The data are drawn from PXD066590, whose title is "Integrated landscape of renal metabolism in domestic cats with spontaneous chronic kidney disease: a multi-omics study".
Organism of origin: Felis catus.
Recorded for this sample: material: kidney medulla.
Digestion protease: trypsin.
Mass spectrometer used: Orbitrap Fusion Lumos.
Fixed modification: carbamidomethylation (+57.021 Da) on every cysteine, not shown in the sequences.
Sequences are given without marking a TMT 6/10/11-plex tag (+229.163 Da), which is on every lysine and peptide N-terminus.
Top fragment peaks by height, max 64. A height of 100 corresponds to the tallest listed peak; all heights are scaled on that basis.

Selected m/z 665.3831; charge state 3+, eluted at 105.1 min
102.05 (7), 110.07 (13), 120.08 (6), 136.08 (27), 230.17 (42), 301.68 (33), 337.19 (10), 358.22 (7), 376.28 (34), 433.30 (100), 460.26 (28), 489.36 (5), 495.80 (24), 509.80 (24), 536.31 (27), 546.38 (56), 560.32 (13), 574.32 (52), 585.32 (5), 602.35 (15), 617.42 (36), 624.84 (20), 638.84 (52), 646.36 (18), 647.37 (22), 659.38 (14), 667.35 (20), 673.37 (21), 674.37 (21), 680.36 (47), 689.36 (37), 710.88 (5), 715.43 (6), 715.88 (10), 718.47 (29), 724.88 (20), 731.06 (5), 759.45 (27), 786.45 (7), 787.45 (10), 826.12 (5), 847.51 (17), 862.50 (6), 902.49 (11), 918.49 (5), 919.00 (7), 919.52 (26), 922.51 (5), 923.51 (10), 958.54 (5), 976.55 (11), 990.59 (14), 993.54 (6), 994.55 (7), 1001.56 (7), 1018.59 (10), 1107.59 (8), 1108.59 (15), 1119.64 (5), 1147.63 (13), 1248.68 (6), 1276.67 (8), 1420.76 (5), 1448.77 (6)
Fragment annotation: 433.30 = y2+ | 546.38 = y3+ | 638.84 = b9++ | 574.32 = b8++ | 680.36 = b10-H2O++ | 230.17 = cleaved tag | 689.36 = b10++ | 617.42 = y4+ | 376.28 = y1+ | 301.68 = b3++ | 718.47 = y5+ | 460.26 = b6++ | 919.52 = b6+ | 509.80 = b7++ | 724.88 = b11++ | 847.51 = y6+ | 602.35 = b3+ | 659.38 = precursor-H2O+++ | 990.59 = a7+ | 1147.63 = b8+ | 976.55 = y7+ | 902.49 = b6-NH3+ | 1018.59 = b7+ | 715.88 = b11-H2O++ | 1276.67 = b9+ | 1001.56 = b7-NH3+ | 358.22 = b4++ | 102.05 = imm(E) | 1448.77 = b11+ | 715.43 = b4+ | 120.08 = imm(F) | 1248.68 = a9+ | 862.50 = b5+ | 585.32 = b3-NH3+ | 958.54 = y7-H2O+ | 1119.64 = a8+ | 1420.76 = a11+
Hits:
#1 RTDIFGVEETAIGK | 99%
Chemical formula: C83[13C]8H150N20[15N]2O27; Mass error: +1.2 ppm; Bond coverage: 11 of 13; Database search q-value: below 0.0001; Source protein: Splicing factor 3a subunit 1 (SF3A1, A0ABI7YLY1); Residues: 473-486; Measured neutral mass: 1993.127 Da
Probable co-eluting peptide: TSLDLYANVIHCK/3 at m/z 664.71, with 536.31 = y2+ | 646.36 = b4+ | 673.37 = y3+ | 759.45 = b5+ | 786.45 = y4+ | 922.51 = b6+ | 993.54 = b7+ | 1107.59 = b8+